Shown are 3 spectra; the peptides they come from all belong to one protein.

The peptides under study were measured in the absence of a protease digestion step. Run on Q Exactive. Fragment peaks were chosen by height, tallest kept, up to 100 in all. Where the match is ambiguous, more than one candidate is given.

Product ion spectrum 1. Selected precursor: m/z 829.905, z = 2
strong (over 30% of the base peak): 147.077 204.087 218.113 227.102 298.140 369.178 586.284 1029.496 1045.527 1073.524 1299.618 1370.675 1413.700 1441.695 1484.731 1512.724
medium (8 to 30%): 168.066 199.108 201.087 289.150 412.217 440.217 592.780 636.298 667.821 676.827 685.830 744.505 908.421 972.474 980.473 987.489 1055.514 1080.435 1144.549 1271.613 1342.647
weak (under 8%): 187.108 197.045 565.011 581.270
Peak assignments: 147.077 is y1, 218.113 is y2, 289.150 is y3, 586.284 is y6, 987.489 is y10, 187.108 is b2, 972.474 is b9, 1073.524 is b10, 1299.618 is b12, 685.830 is b13++, 1441.695 is b14, 1512.724 is b15, 201.087 is y2-NH3, 1055.514 is b10-H2O, 676.827 is b13-H2O++, 1045.527 is a10, 1413.700 is a14, 1484.731 is a15, 199.108 is int TP, 227.102 is int PE, 298.140 is int PEA, 369.178 is int PEAA, 440.217 is int PEAAA
Potential peptides:
- VSNEELRGSTPEAAAQ (prob. 0.99)

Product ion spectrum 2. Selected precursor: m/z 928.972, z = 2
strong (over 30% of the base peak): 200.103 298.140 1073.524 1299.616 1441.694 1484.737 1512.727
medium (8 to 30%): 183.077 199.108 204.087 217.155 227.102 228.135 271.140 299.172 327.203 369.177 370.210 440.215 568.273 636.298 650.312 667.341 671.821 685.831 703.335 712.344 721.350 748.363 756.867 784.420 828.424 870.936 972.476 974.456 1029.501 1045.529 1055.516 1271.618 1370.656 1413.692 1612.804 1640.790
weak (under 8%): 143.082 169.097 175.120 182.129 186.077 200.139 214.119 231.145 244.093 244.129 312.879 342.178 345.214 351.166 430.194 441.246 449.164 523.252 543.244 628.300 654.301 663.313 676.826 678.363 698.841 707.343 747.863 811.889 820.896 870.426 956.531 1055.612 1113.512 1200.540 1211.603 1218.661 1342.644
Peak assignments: 217.155 is y2, 345.214 is y3, 784.420 is y8, 430.194 is b4, 828.424 is b7, 972.476 is b9, 1073.524 is b10, 1299.616 is b12, 650.312 is b12++, 1370.656 is b13, 685.831 is b13++, 1441.694 is b14, 721.350 is b14++, 1512.727 is b15, 756.867 is b15++, 1640.790 is b16, 820.896 is b16++, 870.426 is b17++, 327.203 is y3-H2O, 169.097 is b2-H2O, 1055.516 is b10-H2O, 676.826 is b13-H2O++, 712.344 is b14-H2O++, 747.863 is b15-H2O++, 811.889 is b16-H2O++, 1045.529 is a10, 1271.618 is a12, 1413.692 is a14, 1484.737 is a15, 1612.804 is a16, 143.082 is int AA, 199.108 is int TP, 200.103 is int AQ, 200.139 is int QV-CO, 214.119 is int AAA, 227.102 is int PE, 228.135 is int QV, 244.093 is int NE, 271.140 is int AAQ, 298.140 is int PEA, 299.172 is int AQV, 342.178 is int AAAQ, 369.177 is int PEAA, 370.210 is int AAQV, 440.215 is int PEAAA, 568.273 is int PEAAAQ
Potential peptides:
- VSNEELRGSTPEAAAQVV (prob. 0.99)

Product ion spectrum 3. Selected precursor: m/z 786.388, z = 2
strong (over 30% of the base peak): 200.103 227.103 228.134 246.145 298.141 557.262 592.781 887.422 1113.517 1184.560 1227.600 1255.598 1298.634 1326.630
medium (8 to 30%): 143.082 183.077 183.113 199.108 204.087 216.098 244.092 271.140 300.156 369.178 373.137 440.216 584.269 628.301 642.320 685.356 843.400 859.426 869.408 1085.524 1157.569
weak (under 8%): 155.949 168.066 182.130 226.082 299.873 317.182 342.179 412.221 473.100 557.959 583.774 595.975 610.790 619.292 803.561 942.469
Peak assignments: 246.145 is y2, 317.182 is y3, 685.356 is y7, 244.092 is b2, 373.137 is b3, 642.320 is b5, 887.422 is b8, 1113.517 is b10, 557.262 is b10++, 1184.560 is b11, 592.781 is b11++, 1255.598 is b12, 628.301 is b12++, 1326.630 is b13, 228.134 is y2-H2O, 300.156 is y3-NH3, 226.082 is b2-H2O, 869.408 is b8-H2O, 583.774 is b11-H2O++, 584.269 is b11-NH3++, 619.292 is b12-H2O++, 216.098 is a2, 859.426 is a8, 1085.524 is a10, 1227.600 is a12, 1298.634 is a13, 143.082 is int AA, 199.108 is int TP, 200.103 is int AQ, 227.103 is int PE, 271.140 is int AAQ, 298.141 is int PEA, 342.179 is int AAAQ, 369.178 is int PEAA, 440.216 is int PEAAA
Potential peptides:
- NEELRGSTPEAAAQV (prob. 0.99)

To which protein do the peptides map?
Elongation factor 1-gamma (Eef1g, Q9D8N0, Mus musculus).

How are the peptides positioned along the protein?
VSNEELRGSTPEAAAQ (79-94), VSNEELRGSTPEAAAQVV (79-96), NEELRGSTPEAAAQV (81-95).

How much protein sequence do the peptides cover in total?
4% of the protein: 18 of 437 residues.